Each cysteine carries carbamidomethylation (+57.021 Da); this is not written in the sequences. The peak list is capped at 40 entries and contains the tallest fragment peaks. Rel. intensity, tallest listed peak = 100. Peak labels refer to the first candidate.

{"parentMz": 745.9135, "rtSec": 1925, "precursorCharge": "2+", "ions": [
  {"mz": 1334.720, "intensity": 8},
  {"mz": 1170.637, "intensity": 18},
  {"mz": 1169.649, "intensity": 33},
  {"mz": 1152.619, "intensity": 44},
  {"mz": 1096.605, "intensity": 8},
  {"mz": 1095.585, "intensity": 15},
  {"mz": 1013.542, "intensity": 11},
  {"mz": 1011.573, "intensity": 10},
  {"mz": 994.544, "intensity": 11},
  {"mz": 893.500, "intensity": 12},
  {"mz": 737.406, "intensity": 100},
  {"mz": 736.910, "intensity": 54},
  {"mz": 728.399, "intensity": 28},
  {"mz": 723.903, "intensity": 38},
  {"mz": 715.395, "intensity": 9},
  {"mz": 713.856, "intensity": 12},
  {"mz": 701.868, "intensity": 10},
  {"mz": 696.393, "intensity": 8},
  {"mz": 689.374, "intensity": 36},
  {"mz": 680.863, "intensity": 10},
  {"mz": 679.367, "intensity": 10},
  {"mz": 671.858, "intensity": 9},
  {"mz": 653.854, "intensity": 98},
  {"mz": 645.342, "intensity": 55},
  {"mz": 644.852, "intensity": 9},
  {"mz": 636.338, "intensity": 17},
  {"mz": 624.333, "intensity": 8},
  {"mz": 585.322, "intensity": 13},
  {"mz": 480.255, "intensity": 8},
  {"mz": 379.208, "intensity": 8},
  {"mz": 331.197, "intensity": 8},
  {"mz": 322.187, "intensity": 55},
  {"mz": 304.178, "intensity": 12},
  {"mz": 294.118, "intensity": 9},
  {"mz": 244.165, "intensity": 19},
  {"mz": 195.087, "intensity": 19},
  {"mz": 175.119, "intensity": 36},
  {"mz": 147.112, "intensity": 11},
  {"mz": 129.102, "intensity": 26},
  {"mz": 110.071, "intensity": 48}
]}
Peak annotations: imm(H) at 110.071 | y1 at 175.119 | int. HG at 195.087 | b3-H2O at 304.178 | b3 at 322.187 | b4 at 379.208 | b5 at 480.255 | b11++ at 585.322 | y11-H2O++ at 644.852 | y11-NH3++ at 645.342 | y11++ at 653.854 | y5-NH3 at 679.367 | y12-NH3++ at 680.863 | y12++ at 689.374 | y5 at 696.393 | precursor-H2O++ at 736.910 | precursor-NH3++ at 737.406 | y7-NH3 at 893.500 | y8-NH3 at 994.544 | y8 at 1011.573 | b10 at 1013.542 | y9-NH3 at 1095.585 | b11-NH3 at 1152.619 | b11 at 1169.649
Possible identities:
  LAHGTTTLAFRFR - 0.99
Mass error: -2.0 ppm
Precursor neutral mass: 1489.812 Da
Order not fixed by the main ion series: T6-L8, A9-F10

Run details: Sample details: run type: standard. Peptides were fragmented with HCD. No biological sample was used; the peptides were synthesised.